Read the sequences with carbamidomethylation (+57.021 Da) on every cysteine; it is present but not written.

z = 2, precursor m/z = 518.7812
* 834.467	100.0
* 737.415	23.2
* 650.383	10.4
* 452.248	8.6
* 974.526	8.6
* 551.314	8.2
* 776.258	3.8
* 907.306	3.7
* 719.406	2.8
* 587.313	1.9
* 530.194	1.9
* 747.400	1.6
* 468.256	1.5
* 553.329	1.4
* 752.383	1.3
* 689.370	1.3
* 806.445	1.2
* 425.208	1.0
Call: TTPSVVGFTK (prob. 0.99)
Modifications: none; Chemical formula: C47H77N11O15; Precursor mass error: -11.8 ppm; Matched intensity: 86%; Cleavages seen: 6 of 9; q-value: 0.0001; Protein: Iron-sulfur cluster biogenesis chaperone, mitochondrial (PDIGIT_LOCUS10318, A0A9W4UK86); Location: 81-90; Precursor neutral mass: 1035.548 Da; Residues whose order the peaks leave open: G7-K10
What each peak is:
452.248,y4
551.314,y5
650.383,y6
737.415,y7
834.467,y8
468.256,y9++
719.406,y7-H2O
587.313,internal-PSVVGF

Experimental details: The analysed material came from Periconia digitata. The sample: strain: Y3 (CNCM I-4278); material: mycelium. The proteins underwent trypsin digestion. Measurements were performed with timsTOF Pro as the instrument.